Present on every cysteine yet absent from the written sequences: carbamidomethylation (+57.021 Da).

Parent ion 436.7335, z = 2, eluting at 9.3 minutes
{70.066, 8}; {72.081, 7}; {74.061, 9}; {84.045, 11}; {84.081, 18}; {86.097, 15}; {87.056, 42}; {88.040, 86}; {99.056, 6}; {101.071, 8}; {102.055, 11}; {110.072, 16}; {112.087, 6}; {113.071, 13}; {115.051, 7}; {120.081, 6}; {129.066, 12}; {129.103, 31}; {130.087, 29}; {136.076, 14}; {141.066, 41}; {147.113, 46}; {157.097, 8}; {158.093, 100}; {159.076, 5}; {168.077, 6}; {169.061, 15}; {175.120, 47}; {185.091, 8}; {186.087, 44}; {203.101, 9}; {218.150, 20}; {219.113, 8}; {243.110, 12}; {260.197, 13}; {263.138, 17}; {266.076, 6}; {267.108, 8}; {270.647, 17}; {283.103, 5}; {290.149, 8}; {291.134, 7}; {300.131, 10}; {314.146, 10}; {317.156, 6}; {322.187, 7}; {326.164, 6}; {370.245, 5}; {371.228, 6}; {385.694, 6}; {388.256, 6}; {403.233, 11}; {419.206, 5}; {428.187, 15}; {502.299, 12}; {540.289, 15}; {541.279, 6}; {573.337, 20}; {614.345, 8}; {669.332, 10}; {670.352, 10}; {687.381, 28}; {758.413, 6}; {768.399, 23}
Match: NANANQIK (prob. 99%)
Modifications: none
Elemental formula: C35H61N13O13
Matched intensity: 51%
Backbone bonds with an ion: 7 of 7
Source protein: DnaJ homolog dnj-20 (dnj-20, Q8MPX3)
Residues: 34-41
Taxon: Caenorhabditis elegans
Matched peaks: 84.045 -> Q-NH3 immonium | 84.081 -> K-NH3 immonium | 86.097 -> L/I immonium | 87.056 -> a1 | 101.071 -> Q immonium | 129.103 -> y1-H2O | 130.087 -> y1-NH3 | 147.113 -> y1 | 158.093 -> a2 | 168.077 -> b2-H2O | 169.061 -> b2-NH3 | 186.087 -> b2 | 243.110 -> int NQ | 260.197 -> y2 | 283.103 -> b3-NH3 | 300.131 -> b3 | 314.146 -> int ANQ | 370.245 -> y3-H2O | 371.228 -> y3-NH3 | 388.256 -> y3 | 428.187 -> int NANQ | 502.299 -> y4 | 573.337 -> y5 | 670.352 -> y6-NH3 | 687.381 -> y6 | 758.413 -> y7

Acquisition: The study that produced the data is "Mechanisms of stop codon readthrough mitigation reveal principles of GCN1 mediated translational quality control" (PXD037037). Organisms in this study: Caenorhabditis elegans and Homo sapiens. Digestion enzyme: trypsin. Instrument used: Q Exactive HF. Fragmentation used: HCD.